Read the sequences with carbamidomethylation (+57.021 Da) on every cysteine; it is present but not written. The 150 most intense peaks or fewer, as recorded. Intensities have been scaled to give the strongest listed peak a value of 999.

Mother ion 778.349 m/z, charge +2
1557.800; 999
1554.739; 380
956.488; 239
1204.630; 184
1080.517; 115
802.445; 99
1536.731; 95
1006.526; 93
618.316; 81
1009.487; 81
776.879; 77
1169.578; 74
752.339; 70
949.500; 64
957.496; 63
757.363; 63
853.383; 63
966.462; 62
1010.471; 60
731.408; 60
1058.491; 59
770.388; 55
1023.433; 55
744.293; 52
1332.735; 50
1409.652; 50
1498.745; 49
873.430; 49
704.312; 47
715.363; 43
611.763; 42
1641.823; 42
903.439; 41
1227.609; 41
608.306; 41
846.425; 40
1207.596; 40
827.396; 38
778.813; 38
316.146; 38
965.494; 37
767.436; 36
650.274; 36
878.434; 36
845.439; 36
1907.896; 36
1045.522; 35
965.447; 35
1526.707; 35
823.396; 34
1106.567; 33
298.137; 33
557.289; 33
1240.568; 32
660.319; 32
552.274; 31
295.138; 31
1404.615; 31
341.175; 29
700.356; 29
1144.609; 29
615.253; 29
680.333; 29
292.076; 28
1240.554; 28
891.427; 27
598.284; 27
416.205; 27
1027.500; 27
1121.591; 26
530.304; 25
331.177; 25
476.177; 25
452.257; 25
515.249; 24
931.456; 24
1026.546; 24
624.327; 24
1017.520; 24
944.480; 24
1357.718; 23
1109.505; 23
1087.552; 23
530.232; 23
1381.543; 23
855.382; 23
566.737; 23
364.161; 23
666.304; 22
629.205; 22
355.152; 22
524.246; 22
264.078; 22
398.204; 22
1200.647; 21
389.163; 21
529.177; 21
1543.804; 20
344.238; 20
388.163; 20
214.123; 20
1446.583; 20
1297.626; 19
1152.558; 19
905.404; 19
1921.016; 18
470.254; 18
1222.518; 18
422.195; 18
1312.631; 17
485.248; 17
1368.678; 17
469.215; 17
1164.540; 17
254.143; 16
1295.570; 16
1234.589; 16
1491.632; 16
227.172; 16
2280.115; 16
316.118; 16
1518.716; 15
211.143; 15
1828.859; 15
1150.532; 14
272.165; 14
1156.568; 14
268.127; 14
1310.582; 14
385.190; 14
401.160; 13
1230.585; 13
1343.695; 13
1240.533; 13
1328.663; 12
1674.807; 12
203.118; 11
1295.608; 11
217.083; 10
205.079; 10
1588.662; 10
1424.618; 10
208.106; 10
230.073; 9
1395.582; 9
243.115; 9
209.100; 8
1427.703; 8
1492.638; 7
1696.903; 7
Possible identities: {"DTVCAGVTSAMNMAK": "high"}
Formula: C61H106N18O23S3; Bond coverage: 6 of 14; From protein: Perilipin-4 (Plin4, O88492); Position in protein: 1045-1059; Taxon: Mus musculus; Measured neutral mass: 1554.683 Da
Peak labels: 217.083 is b(2), 298.137 is b(3)-H2O, 316.146 is b(3), 331.177 is y(3)-H2O, 476.177 is b(4), 611.763 is y(12)-H2O++, 752.339 is y(7), 853.383 is y(8), 1009.487 is y(10), 1080.517 is y(11), 1222.518 is y(12)-H2O, 1240.554 is y(12)

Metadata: Sample organism: Mus musculus. Recorded for this sample: material: sperm from caudal epididymis; time: 8 weeks old; multiplexed genotypes: Tmem232 knockout and wild type. Digestion protease: trypsin. The data come from timsTOF Pro. Fragment m/z values are singly charged equivalents where a charge could be assigned, and as recorded otherwise.